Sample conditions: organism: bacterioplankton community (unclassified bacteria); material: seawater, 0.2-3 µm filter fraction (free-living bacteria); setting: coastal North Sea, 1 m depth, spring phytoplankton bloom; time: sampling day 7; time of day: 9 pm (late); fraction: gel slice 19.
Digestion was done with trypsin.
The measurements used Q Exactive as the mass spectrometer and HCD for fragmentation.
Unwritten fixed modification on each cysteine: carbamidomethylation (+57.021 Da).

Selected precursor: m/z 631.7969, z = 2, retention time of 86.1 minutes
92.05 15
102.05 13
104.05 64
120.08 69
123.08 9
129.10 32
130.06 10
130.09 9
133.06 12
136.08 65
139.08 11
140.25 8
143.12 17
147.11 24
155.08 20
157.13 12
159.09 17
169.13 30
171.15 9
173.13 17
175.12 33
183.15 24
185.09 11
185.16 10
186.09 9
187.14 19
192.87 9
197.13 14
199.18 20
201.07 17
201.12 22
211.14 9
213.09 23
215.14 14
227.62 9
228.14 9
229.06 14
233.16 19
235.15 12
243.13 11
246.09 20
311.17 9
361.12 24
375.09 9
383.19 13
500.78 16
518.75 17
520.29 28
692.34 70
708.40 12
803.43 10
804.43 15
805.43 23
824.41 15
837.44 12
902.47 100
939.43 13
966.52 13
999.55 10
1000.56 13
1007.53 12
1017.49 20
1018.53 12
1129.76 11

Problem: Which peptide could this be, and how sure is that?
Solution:
* MNDPIGDMLTR [0.90]
* MNDPLGDMLTR [0.10]

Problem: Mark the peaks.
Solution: 104.05 (Imm-M); 175.12 (y1+); 229.06 (b2-NH3+); 246.09 (b2+); 361.12 (b3+); 383.19 (int(DPIG)); 520.29 (y4+); 692.34 (y6+); 805.43 (y7+); 902.47 (y8+); 1017.49 (y9+)